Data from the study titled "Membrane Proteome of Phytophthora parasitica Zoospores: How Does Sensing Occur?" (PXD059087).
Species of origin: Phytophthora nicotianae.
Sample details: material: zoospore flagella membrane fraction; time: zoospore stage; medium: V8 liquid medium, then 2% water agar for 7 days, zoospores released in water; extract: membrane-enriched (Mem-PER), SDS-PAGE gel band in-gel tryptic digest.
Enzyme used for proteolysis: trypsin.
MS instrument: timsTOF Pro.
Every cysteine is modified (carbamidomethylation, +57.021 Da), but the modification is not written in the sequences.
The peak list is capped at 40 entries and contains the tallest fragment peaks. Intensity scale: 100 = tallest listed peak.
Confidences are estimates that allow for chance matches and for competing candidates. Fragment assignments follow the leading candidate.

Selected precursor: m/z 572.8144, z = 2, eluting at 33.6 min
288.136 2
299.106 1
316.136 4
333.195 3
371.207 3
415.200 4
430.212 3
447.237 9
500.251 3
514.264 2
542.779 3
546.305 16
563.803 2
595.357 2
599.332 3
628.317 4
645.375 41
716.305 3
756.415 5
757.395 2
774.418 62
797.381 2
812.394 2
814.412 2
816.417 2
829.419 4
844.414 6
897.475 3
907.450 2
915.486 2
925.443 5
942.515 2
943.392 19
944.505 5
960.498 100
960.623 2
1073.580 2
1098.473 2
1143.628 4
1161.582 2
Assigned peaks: 333.20: y2 +WK, 447.24: y3 +N, 546.31: y4 +V, 645.38: y5 +V, 774.42: y6 +E, 960.50: y7 +W, 1073.58: y8 +I, 371.21: b3 +AIW, 500.25: b4 +E, 430.21: y3-NH3, 756.42: y6-H2O, 757.40: y6-NH3, 563.80: precursor-H2O++, 415.20: WEV internal
Candidate: AIWEVVNWK
Confidence in the match: confident, 99%
PTMs: none | Calculated monoisotopic mass: 1143.6077 Da | Error: +5.7 ppm | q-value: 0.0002 | Measured neutral mass: 1143.614 Da | Residues the ladder does not order: W8-K9